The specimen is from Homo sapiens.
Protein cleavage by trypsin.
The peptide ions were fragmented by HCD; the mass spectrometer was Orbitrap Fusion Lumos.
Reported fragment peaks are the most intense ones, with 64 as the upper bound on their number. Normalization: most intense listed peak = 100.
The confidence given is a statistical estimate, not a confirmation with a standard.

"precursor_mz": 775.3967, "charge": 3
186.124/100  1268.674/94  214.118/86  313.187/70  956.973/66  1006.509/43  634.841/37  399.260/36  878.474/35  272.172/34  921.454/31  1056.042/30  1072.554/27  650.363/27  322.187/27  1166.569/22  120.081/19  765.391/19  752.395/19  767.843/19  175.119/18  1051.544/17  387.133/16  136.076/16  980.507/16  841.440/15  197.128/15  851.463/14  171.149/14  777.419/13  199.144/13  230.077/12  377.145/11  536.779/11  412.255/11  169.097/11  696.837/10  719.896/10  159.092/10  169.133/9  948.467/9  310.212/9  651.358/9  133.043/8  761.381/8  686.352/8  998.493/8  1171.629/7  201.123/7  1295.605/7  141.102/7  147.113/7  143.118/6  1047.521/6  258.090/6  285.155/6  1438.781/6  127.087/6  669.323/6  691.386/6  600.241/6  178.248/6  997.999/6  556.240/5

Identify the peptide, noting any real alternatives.
1) NVVVAC[+57.0215]ENGLPVH[+57.0215]LDQSIFR (0.90)

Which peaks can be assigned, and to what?
120.081 F immonium
133.043 C(cam) immonium
169.133 internal PV-CO
171.149 internal VV-CO
175.119 y1
186.124 a2
197.128 internal PV
199.144 internal VV
201.123 internal SI
214.118 b2
285.155 internal NGL
310.212 internal LPV
313.187 b3
322.187 y2
412.255 b4
536.779 y8++
634.841 y10++
650.363 y5
691.386 y11++
719.896 y12++
765.391 y6
841.440 y14++
878.474 y7
921.454 y15++
948.467 y16-NH3++
956.973 y16++
997.999 y17-NH3++
998.493 y17-NH3++ iso1
1006.509 y17++
1047.521 y18-NH3++
1056.042 y18++
1072.554 y8
1171.629 y9
1268.674 y10
1438.781 y12

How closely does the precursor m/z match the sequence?
From the calculated m/z, 775.3987, an error of -2.6 ppm follows.

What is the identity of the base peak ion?
The peak at m/z 186.124 is assigned to a2, which represents the first 2 residues (NV), charge 1+, minus CO.

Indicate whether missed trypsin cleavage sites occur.
Missed sites: 0.